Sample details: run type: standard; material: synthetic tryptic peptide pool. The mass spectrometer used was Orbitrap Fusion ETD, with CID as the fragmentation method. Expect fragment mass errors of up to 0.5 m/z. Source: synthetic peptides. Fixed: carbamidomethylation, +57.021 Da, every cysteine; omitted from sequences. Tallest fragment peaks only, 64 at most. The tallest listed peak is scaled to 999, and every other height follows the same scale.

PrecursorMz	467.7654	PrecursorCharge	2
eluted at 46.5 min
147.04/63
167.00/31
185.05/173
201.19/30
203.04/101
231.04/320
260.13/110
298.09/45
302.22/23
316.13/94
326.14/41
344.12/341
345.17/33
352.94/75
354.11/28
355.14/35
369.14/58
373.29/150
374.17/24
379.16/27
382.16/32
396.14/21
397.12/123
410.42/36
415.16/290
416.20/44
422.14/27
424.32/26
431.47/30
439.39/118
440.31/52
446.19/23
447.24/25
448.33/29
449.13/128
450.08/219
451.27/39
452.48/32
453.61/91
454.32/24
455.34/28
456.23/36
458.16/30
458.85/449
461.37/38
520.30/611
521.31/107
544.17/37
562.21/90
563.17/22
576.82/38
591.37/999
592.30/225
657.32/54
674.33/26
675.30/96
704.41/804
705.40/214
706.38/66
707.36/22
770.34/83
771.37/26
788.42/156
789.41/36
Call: DDLAFLLK
ID confidence: 0.99
Modified residues: none; Elemental formula: C44H71N9O13; Theoretical neutral mass: 933.5171 Da; Error: -0.9 ppm; Explained intensity: 76%; Cleavages seen: 6 of 7; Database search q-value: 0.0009; Order not fixed by the main ion series: none
Ion assignments:
591.37 y5
704.41 y6
520.30 y4
458.85 precursor-H2O(2+)
344.12 b3
231.04 b2
415.16 b4
592.30 y5 M+1
705.40 y6 M+1
788.42 b7
373.29 y3
397.12 b4-H2O
260.13 y2
521.31 y4 M+1
203.04 a2
675.30 b6
316.13 a3
562.21 b5
770.34 b7-H2O
147.04 y1
657.32 b6-H2O
416.20 b4 M+1
326.14 b3-H2O
544.17 b5-H2O
789.41 b7 M+1
771.37 b7-H2O M+1
374.17 y3 M+1
563.17 b5 M+1